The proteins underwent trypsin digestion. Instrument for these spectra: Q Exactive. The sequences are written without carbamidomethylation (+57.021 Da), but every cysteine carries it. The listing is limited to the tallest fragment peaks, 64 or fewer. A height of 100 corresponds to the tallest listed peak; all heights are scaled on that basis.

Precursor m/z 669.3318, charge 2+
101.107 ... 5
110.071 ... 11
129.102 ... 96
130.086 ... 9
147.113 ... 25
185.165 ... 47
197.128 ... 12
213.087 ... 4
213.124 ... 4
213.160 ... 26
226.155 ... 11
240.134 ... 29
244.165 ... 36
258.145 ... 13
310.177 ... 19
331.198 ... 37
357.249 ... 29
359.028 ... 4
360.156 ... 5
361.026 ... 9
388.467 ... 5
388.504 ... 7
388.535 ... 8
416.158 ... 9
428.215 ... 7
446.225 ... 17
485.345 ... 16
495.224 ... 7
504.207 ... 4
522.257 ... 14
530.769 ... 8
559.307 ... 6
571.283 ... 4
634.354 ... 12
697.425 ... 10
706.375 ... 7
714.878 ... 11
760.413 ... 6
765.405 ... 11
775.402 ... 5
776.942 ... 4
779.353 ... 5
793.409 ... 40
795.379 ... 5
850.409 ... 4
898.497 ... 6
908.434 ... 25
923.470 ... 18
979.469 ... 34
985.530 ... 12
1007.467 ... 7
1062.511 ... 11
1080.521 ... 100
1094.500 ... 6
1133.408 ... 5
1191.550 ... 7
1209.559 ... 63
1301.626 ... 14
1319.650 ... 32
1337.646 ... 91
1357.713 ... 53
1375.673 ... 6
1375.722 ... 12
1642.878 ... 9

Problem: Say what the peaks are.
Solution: {"101.107": "a1", "129.102": "y1-H2O", "130.086": "y1-NH3", "147.113": "y1", "226.155": "y2-H2O", "240.134": "b2-H2O", "244.165": "y2", "258.145": "b2", "331.198": "y3", "428.215": "y4-H2O", "446.225": "y4", "559.307": "y5", "706.375": "y6", "775.402": "y7-H2O", "779.353": "b7", "793.409": "y7", "908.434": "y8", "979.469": "y9", "1007.467": "b9", "1062.511": "y10-H2O", "1080.521": "y10", "1094.500": "b10", "1191.550": "b11", "1209.559": "y11"}

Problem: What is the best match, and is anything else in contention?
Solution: KETADSFIDSPK (prob. 99%)

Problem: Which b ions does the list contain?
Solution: b2, b7, b9, b10 and b11.

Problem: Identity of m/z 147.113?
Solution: m/z 147.113, ion y1, the last residue (K), charge 1+.

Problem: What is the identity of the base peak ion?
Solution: The peak at m/z 1080.521 is assigned to y10, which represents the last 10 residues (TADSFIDSPK), charge 1+.

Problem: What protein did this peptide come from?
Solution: ParB/RepB/Spo0J family partition protein (parB, A0A0B7GWC7, Treponema phagedenis), residues 239 to 250.